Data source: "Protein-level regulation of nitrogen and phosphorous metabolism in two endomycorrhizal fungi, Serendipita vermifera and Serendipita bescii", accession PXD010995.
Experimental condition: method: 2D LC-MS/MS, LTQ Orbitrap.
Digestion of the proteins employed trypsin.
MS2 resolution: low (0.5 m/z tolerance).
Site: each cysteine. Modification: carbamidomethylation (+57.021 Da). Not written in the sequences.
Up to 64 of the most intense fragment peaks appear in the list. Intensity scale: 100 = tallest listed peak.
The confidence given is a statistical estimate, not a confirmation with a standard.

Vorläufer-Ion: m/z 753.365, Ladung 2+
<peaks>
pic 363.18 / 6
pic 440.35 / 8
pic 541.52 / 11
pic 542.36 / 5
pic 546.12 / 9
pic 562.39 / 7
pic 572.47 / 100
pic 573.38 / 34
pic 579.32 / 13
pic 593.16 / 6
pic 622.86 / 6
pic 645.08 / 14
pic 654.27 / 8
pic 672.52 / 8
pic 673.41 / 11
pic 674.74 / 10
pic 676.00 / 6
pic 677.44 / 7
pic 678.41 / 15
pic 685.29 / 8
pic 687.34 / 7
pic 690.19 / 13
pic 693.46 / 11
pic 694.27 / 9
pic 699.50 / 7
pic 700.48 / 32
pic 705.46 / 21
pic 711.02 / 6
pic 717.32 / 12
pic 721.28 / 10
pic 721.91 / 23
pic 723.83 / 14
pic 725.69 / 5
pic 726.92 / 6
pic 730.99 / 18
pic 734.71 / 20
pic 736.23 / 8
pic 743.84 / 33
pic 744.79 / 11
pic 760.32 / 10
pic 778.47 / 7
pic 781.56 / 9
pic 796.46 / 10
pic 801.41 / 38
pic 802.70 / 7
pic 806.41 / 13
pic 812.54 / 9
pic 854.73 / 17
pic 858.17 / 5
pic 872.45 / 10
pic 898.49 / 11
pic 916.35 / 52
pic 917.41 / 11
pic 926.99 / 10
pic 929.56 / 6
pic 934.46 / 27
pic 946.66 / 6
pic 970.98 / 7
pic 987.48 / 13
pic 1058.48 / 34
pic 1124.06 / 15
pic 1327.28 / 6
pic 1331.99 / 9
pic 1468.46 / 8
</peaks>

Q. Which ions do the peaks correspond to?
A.
572.47 → y4
573.38 → y4 M+1
677.44 → a8
687.34 → b8-H2O
700.48 → y5
705.46 → b8
778.47 → a9
801.41 → y6
806.41 → b9
872.45 → y7
934.46 → b10
987.48 → y8
1058.48 → y9

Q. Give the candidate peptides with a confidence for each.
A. GVAGYADATQPWNR
How sure: 99%

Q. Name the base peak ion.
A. It is y4 at m/z 572.47: the last 4 residues (PWNR), charge 1+.

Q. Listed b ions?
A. b8, b9 and b10.

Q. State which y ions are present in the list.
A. y4, y5, y6, y7, y8 and y9.